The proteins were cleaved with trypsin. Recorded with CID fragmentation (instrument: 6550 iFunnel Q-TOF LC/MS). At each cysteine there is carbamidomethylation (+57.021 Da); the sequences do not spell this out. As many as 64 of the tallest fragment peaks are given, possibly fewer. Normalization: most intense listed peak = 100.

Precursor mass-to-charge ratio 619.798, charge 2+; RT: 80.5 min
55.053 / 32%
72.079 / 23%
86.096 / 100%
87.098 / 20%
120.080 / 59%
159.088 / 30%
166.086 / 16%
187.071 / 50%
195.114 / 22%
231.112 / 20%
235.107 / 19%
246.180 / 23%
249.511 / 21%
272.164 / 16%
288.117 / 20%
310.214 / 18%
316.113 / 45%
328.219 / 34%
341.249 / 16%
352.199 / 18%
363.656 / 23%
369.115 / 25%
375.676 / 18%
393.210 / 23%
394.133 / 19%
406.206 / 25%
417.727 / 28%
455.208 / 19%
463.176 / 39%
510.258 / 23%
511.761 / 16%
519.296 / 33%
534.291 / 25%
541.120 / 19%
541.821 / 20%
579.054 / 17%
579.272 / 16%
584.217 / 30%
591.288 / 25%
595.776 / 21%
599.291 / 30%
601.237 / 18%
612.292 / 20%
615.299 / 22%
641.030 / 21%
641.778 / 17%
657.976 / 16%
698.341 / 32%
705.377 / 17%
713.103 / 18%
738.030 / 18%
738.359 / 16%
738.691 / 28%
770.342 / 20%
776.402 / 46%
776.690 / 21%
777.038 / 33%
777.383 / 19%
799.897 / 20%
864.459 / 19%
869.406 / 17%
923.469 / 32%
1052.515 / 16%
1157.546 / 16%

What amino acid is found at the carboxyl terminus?
That is lysine (K).

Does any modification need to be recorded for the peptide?
Negative.

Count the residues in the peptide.
Its length is 10 residues.

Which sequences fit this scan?
DAEFAWLCVK
Match confidence: 0.99

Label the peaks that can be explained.
y_2+ at 246.180 | y_3+ at 406.206 | y_4+ at 519.296 | y_5+ at 705.377 | y_6+ at 776.402 | y_7+ at 923.469 | y_8+ at 1052.515 | b_2+ at 187.071 | b_3+ at 316.113 | b_4+ at 463.176 | a_3+ at 288.117 | immonium V at 72.079 | immonium L/I at 86.096 | immonium F at 120.080 | immonium L/I M+1 at 87.098

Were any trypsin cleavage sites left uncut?
The peptide contains none.

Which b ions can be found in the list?
b2, b3 and b4.

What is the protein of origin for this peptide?
Bifunctional purine biosynthesis protein PurH (L484_015524, W9RJE8, Morus notabilis), residues 475 to 484.